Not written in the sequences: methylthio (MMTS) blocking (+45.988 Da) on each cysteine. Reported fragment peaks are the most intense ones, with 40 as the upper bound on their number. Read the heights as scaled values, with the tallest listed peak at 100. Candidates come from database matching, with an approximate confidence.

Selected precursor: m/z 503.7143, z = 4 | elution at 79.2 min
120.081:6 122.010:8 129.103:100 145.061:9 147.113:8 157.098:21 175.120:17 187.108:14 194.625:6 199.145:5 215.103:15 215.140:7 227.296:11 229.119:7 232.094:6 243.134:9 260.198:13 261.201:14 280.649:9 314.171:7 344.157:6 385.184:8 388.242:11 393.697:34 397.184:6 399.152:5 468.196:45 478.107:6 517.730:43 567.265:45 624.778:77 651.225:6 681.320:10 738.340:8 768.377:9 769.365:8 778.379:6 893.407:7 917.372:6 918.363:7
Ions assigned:
y1 +R	175.120
y3 +GR	388.242
y3²⁺	194.625
y5²⁺ +GD	280.649
y7²⁺ +PE	393.697
y8²⁺ +C	468.196
y9²⁺ +V	517.730
y10²⁺ +V	567.265
y11²⁺ +D	624.778
y12²⁺ +I	681.320
y13²⁺ +N	738.340
b2 +GV	157.098
b7	651.225
y4-H2O²⁺	243.134
y7-H2O	768.377
y7-NH3	769.365
y7-NH3²⁺	385.184
y8-H2O	917.372
y8-NH3	918.363
a2	129.103
internal SG	145.061
internal VS	187.108
internal VV	199.145
internal DV	215.103
internal ID	229.119
internal SGS	232.094
internal DVV	314.171
internal PEGD	399.152
Best match: GVSGSCNIDVVCPEGDGRR, probability 0.99
Modified residues: only the fixed ones; Chemical formula: C77H130N26O29S4; Calculated monoisotopic mass: 2010.8380 Da; Share of listed intensity explained: 85%; Cleavages seen: 11 of 18; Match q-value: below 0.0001; Protein: Protease 1 (P15636); Protein positions: 206-224; Taxon: Achromobacter lyticus; Order taken from the database: G1-V2, S3-C6, P13-E14, G15-D16, G17-R18

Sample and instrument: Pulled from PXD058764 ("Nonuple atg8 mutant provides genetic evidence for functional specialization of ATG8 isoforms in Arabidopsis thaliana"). The specimen is from Arabidopsis thaliana. Conditions of this sample: strain: Col-0; material: seedlings, 7-day-old; extract: streptavidin pull-down of biotinylated proteins, on-bead trypsin digest. Digestion of the proteins employed trypsin. Mass spectrometer: Orbitrap Exploris 480. Fragmentation method: HCD.